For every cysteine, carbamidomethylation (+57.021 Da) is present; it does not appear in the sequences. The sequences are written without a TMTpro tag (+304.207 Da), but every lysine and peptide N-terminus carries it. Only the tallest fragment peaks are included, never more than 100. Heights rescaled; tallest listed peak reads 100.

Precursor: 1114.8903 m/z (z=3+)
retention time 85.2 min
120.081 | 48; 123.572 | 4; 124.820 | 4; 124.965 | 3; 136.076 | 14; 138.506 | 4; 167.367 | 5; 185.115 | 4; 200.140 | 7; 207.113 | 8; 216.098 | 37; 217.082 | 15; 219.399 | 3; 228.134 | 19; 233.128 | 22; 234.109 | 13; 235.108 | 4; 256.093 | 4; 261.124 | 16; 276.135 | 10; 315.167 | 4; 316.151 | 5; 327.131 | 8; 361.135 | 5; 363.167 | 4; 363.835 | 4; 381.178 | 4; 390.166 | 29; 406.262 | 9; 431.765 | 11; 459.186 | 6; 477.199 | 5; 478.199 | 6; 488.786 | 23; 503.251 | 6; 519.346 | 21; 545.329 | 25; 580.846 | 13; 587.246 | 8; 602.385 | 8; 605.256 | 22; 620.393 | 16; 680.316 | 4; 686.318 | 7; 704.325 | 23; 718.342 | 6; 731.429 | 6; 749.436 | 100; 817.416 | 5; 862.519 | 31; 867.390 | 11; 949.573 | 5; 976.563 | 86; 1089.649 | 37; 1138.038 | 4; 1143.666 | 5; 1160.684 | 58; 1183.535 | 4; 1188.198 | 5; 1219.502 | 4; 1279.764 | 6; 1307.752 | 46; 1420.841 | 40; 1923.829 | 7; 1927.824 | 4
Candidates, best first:
#1 TLTEINIAFLPYESQVYSLDSADSFQS (0.99)
Modified residues: only the fixed ones
Elemental formula: C145[13C]7H229N31[15N]2O51
Calculated monoisotopic mass: 3341.6516 Da
Precursor mass error: -0.7 ppm
Cleavages seen: 13 of 26
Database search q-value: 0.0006
Protein: Syntaxin-binding protein 1 (Stxbp1, O08599)
Neutral mass: 3341.649 Da
Order taken from the database: P11-V16, Y17-S24, Q26-S27
Ion assignments: 120.08 -> immonium F | 136.08 -> immonium Y | 200.14 -> internal IN-CO | 207.11 -> internal SF-CO | 216.10 -> y2-H2O | 217.08 -> y2-NH3 | 228.13 -> internal IN | 233.13 -> internal PY-CO | 234.11 -> y2 | 235.11 -> internal SF | 261.12 -> internal PY | 276.14 -> internal FQ | 315.17 -> internal SQV | 316.15 -> internal SLD | 361.14 -> internal SADS | 363.17 -> y3-H2O | 381.18 -> y3 | 390.17 -> internal PYE | 406.26 -> b1 | 477.20 -> internal PYES | 503.25 -> internal LPYE | 519.35 -> b2 | 602.39 -> b3-H2O | 605.26 -> internal PYESQ | 620.39 -> b3 | 704.33 -> internal PYESQV | 731.43 -> b4-H2O | 749.44 -> b4 | 862.52 -> b5 | 976.56 -> b6 | 1089.65 -> b7 | 1143.67 -> b8-NH3 | 1160.68 -> b8 | 1219.50 -> y11 | 1279.76 -> a9 | 1307.75 -> b9 | 1420.84 -> b10

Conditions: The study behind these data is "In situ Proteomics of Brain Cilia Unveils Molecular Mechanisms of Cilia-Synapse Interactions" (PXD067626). Sample: Mus musculus. The sample: extract: streptavidin-enriched biotinylated proteins; fraction: fraction 6. Proteins were cut into peptides with trypsin. The experiment used HCD for fragmentation.